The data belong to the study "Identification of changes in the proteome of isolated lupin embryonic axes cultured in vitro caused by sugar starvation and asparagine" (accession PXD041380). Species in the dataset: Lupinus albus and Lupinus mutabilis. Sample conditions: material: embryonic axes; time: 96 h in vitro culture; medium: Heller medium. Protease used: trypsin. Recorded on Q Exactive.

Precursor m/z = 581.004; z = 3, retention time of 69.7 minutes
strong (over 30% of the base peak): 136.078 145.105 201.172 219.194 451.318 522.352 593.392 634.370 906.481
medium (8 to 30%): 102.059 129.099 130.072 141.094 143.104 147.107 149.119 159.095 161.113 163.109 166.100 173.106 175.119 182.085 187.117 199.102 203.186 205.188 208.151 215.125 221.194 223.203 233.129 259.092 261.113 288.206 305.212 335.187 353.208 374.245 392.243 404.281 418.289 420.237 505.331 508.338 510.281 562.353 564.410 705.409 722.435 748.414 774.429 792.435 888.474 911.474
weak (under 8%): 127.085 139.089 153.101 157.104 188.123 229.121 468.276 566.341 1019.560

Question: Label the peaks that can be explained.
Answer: {"305.212": "intact tag", "353.208": "y(4)-NH3^2", "392.243": "a(1)", "420.237": "b(1)", "451.318": "y(1)", "505.331": "y(2)-NH3", "510.281": "y(7)-NH3^2", "522.352": "y(2)", "593.392": "y(3)", "634.370": "b(3)", "705.409": "b(4)", "722.435": "y(4)", "774.429": "b(5)-H2O", "792.435": "b(5)", "888.474": "b(6)-H2O", "906.481": "b(6)", "1019.560": "b(7)"}

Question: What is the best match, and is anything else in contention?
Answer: [iTRAQ8plex]-DTIASNLEAAK[iTRAQ8plex]
Conf.: 99%
Other candidates: none

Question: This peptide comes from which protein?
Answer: Uncharacterized protein (LLUT_LOCUS31297, A0AAV1Y8P5, Lupinus luteus), residues 439 to 449.

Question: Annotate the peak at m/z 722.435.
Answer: Peak m/z 722.435 -> y(4): the last 4 residues (EAAK), charge 1+.

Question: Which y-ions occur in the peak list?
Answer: y1, y2, y3 and y4.